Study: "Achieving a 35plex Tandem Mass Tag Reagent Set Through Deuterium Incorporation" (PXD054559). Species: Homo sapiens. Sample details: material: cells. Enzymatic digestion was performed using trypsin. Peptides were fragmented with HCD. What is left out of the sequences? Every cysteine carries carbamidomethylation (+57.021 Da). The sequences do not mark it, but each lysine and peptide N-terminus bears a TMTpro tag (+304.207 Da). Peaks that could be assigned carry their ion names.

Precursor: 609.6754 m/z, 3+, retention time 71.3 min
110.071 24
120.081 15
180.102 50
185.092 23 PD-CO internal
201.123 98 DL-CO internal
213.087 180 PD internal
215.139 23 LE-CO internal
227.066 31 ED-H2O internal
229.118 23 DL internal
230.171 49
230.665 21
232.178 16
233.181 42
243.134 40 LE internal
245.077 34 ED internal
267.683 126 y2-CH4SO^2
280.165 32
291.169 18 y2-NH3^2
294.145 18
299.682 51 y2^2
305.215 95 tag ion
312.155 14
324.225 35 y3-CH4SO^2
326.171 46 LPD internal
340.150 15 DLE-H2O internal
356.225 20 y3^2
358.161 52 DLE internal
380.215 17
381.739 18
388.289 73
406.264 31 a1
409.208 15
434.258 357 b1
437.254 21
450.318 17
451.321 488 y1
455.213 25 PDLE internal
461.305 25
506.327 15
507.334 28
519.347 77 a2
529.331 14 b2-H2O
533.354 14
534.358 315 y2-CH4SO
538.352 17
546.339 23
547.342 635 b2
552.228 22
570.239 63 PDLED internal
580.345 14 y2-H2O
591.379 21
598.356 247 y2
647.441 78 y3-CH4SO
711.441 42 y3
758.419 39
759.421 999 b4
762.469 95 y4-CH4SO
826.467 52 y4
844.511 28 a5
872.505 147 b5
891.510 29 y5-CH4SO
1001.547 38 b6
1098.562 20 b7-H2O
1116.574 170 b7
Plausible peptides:
1. ELPDLEDLM[+15.9949]K (0.99)
Mods: oxidation on M9; Elemental formula: C68[13C]14H137N13[15N]4O26S; Calculated monoisotopic mass: 1825.9992 Da; Mass error: +2.8 ppm; Intensity explained: 88%; Backbone bonds with an ion: 8 of 9; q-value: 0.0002; Species: Homo sapiens; Measured neutral mass: 1826.004 Da; Residues whose order the peaks leave open: P3-D4